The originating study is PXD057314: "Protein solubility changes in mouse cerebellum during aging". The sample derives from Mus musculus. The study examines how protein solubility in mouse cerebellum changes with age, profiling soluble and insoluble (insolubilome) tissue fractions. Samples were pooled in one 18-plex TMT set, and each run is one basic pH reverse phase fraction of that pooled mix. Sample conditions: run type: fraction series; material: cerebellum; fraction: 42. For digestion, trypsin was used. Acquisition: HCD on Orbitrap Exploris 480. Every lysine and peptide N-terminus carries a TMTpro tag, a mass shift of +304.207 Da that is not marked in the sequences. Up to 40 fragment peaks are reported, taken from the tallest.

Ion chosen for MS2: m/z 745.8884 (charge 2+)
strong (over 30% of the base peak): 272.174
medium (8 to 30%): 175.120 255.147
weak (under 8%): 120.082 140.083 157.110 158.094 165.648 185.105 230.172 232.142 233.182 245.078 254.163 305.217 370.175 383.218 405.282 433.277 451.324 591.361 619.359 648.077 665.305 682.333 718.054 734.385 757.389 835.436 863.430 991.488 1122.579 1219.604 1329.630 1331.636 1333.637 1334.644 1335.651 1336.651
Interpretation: QWDEQLDPR [near certain]
Modifications: only the fixed ones | Elemental formula: C59[13C]7H100N16[15N]2O21 | Calculated monoisotopic mass: 1489.7486 Da | Intensity explained: 83% | Protein: Probable helicase with zinc finger domain (Helz, Q6DFV5) | Location: 633-641 | Order not shown by the fragments: L6-D7
Fragment matches: 157.110 = y1-H2O; 158.094 = y1-NH3; 175.120 = y1; 245.078 = internal DE; 254.163 = y2-H2O; 255.147 = y2-NH3; 272.174 = y2; 305.217 = intact tag; 370.175 = y3-NH3; 405.282 = a1; 433.277 = b1; 591.361 = a2; 619.359 = b2; 734.385 = b3; 757.389 = y6; 835.436 = a4; 863.430 = b4; 991.488 = b5; 1219.604 = b7